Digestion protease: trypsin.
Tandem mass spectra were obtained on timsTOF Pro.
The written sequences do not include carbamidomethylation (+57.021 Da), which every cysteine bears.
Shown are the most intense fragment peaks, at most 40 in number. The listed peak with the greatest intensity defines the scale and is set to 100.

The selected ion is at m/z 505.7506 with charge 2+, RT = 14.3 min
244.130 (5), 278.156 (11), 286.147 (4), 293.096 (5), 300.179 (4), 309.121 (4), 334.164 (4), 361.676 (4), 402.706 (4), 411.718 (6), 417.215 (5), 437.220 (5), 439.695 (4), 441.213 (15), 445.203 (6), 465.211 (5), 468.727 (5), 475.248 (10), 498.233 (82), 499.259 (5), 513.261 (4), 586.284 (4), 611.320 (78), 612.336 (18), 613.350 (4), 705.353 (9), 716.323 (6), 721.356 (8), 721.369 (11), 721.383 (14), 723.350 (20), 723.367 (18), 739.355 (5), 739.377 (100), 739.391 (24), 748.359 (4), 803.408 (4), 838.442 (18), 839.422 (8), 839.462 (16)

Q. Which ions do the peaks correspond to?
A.
278.156 y(2) +MK
441.213 y(3) +Y
498.233 y(4) +G
611.320 y(5) +I
739.377 y(6) +Q
838.442 y(7) +V
513.261 b(5)
361.676 y(6)-NH3++
468.727 y(8)-NH3++
716.323 b(7)-NH3
244.130 a(3)
465.211 int IGYM

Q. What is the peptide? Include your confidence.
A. GDVQIGYMK (99%)

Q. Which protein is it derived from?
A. Outer membrane beta-barrel protein (CC_0163, Q9ABR3), residues 311 to 319.

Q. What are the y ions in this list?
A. y2, y3, y4, y5, y6 and y7.

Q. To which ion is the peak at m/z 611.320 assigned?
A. The peak at m/z 611.320 belongs to y(5), i.e. the last 5 residues (IGYMK), charge 1+.

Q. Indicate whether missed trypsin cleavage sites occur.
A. It has none.